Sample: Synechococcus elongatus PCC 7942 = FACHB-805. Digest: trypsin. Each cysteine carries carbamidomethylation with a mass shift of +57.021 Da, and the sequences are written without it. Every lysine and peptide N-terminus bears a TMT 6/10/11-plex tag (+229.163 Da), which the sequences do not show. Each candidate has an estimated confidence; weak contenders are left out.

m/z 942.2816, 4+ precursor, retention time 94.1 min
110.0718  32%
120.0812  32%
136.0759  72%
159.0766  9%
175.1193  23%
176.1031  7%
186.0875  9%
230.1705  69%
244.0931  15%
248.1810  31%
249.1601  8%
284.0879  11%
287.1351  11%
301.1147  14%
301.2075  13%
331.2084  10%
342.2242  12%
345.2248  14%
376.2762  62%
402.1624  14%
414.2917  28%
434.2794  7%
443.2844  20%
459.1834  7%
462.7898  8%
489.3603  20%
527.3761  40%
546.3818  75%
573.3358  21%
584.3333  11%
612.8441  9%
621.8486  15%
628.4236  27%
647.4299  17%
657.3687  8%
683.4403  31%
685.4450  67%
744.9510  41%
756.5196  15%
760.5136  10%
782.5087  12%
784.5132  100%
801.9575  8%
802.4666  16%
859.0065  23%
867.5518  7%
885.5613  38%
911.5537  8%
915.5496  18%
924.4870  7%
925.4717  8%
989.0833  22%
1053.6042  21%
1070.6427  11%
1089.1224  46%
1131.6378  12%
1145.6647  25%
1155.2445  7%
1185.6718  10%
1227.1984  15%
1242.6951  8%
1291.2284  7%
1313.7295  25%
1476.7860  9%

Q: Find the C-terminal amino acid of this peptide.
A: K = lysine.

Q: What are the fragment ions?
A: {"y1": 376.2762, "y2": 489.3603, "y3": 546.3818, "y4": 683.4403, "y4^2": 342.2242, "y5": 782.5087, "y6": 911.5537, "y8": 1131.6378, "y9^2": 744.9510, "y10^2": 802.4666, "y11^2": 859.0065, "y12^2": 915.5496, "y13^2": 989.0833, "y14^2": 1053.6042, "y15^2": 1089.1224, "y16^2": 1145.6647, "y17^2": 1227.1984, "y19^2": 1291.2284, "b1": 301.2075, "b2": 414.2917, "b3": 527.3761, "b4": 628.4236, "b5": 685.4450, "b6": 784.5132, "b7": 885.5613, "b9": 1070.6427, "b10": 1185.6718, "b11": 1242.6951, "b12": 1313.7295, "b13": 1476.7860, "b7-18": 867.5518, "a6": 756.5196, "internal TG": 159.0766, "internal GQ": 186.0875, "internal QD": 244.0931, "internal TGQ": 287.1351, "internal GQD": 301.1147, "internal TGQD": 402.1624, "Imm-H": 110.0718, "Imm-F": 120.0812, "Imm-Y": 136.0759, "whole tag": 230.1705}

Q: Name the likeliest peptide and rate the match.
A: ALITGVTGQDGAYLAEFLLDKGYEVHGIK
ID confidence: 99%
Runners-up: none found

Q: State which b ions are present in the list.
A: b1, b2, b3, b4, b5, b6, b7, b9, b10, b11, b12 and b13.

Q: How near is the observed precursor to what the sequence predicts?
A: The calculated m/z equals 942.2813; accordingly, the error equals +0.3 ppm.

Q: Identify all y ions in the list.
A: y1, y2, y3, y4, y5, y6, y8, y9, y10, y11, y12, y13, y14, y15, y16, y17 and y19.